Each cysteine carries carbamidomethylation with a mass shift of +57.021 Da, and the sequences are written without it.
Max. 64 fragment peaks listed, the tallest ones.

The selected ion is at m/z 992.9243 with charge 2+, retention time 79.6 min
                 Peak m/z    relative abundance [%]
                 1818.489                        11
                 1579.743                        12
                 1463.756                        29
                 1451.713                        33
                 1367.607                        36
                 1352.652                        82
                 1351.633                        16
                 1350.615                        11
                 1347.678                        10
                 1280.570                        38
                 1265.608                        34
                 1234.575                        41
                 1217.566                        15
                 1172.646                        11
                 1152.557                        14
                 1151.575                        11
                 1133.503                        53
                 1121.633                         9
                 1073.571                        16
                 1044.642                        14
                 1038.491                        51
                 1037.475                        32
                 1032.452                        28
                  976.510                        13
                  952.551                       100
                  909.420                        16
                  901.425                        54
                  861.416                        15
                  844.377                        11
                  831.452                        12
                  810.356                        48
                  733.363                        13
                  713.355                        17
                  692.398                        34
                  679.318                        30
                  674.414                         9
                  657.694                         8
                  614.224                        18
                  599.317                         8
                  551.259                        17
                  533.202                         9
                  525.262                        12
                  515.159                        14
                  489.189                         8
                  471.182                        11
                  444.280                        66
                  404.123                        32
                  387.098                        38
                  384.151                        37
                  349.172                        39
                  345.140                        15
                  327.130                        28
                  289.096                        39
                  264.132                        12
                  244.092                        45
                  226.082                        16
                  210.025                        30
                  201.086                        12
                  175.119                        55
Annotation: 349.172 is y(3) +SDK; 599.317 is y(5) +HL; 713.355 is y(6) +N; 901.425 is y(8) +GM; 1032.452 is y(9) +M; 1133.503 is y(10) +T; 1280.570 is y(11) +F; 1367.607 is y(12) +S; 244.092 is b(2) +[+43.0058]-AE; 345.140 is b(3) +T; 489.189 is b(5) +GS; 226.082 is b(2)-H2O; 327.130 is b(3)-H2O; 384.151 is b(4)-H2O; 471.182 is b(5)-H2O
Match: [+43.0058]-AETGSESFTMGMNHLSDK
Chance of being right: 0.85
Also possible: something else (confidence 0.15)
Modifications: carbamylation on the N-terminus
Calculated mass: 1983.8302 Da
Mass error: +1.9 ppm
Backbone bonds with an ion: 11 of 17
Protein: Cystein proteinase inhibitor protein salarin (salarin, Q70SU8)
Measured neutral mass: 1983.834 Da

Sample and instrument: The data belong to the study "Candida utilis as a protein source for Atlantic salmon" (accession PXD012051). The origin of the sample is Salmo salar. Sample conditions: material: blood plasma. Enzymatic digestion was performed using trypsin. Which instrument? Q Exactive.